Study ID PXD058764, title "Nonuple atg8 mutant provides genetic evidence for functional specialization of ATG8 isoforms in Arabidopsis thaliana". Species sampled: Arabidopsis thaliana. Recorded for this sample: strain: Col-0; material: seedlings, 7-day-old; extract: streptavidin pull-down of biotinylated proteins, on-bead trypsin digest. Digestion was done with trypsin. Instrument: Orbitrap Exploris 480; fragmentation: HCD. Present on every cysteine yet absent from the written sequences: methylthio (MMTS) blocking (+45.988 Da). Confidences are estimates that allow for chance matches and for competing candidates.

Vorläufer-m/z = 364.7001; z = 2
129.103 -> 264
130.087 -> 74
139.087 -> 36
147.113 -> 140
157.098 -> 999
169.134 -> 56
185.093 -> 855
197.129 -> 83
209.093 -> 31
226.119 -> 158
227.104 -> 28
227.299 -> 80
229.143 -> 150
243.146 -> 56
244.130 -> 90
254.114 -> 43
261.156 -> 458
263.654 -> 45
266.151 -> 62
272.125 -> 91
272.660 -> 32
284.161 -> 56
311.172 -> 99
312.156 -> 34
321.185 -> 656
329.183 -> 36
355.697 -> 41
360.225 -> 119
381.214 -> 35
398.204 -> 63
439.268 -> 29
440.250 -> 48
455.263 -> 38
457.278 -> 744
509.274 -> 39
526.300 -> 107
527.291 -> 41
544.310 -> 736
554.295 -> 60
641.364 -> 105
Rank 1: SPSPVNK (99%)
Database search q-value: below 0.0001
Ion assignments:
129.103,y1-H2O
130.087,y1-NH3
147.113,y1
157.098,a2
169.134,internal-PV-CO
185.093,b2
197.129,internal-PV
229.143,y4++
243.146,y2-H2O
244.130,a3
254.114,b3-H2O
261.156,y2
263.654,y5-H2O++
266.151,internal-SPV-H2O
272.125,b3
272.660,y5++
284.161,internal-SPV
311.172,internal-PVN
321.185,y6++
355.697,precursor-H2O++
360.225,y3
381.214,internal-PSPV
398.204,internal-SPVN
439.268,y4-H2O
440.250,y4-NH3
457.278,y4
526.300,y5-H2O
544.310,y5
641.364,y6